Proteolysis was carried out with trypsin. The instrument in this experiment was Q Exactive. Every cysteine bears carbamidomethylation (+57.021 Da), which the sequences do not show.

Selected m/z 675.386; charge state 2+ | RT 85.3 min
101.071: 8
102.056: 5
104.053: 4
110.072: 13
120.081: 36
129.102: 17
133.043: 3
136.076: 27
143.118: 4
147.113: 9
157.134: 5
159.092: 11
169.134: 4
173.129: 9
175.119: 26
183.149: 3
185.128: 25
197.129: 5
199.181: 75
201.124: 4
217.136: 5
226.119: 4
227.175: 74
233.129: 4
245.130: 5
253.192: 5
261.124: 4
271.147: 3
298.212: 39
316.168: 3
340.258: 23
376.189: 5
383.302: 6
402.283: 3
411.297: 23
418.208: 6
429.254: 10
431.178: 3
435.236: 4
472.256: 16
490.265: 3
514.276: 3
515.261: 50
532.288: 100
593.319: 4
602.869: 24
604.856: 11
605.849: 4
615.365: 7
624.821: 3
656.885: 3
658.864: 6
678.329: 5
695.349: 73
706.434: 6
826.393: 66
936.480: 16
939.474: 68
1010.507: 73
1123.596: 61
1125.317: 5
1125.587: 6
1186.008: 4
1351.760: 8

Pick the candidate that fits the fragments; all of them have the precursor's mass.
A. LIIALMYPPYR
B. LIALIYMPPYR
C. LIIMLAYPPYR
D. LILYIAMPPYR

Best fit: A

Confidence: 0.99
Labelled peaks: 175.119 (y1+) | 435.236 (y3+) | 532.288 (y4+) | 695.349 (y5+) | 826.393 (y6+) | 939.474 (y7+) | 1010.507 (y8+) | 1123.596 (y9+) | 227.175 (b2+) | 340.258 (b3+) | 411.297 (b4+) | 418.208 (y3-NH3+) | 514.276 (y4-H2O+) | 515.261 (y4-NH3+) | 678.329 (y5-NH3+) | 199.181 (a2+) | 383.302 (a4+) | 157.134 (IA-CO internal) | 185.128 (IA internal) | 217.136 (LM-CO internal) | 233.129 (YP-CO internal) | 245.130 (LM internal) | 261.124 (YP internal) | 298.212 (IIA internal) | 316.168 (ALM internal) | 429.254 (IALM internal) | 104.053 (Imm-M) | 136.076 (Imm-Y)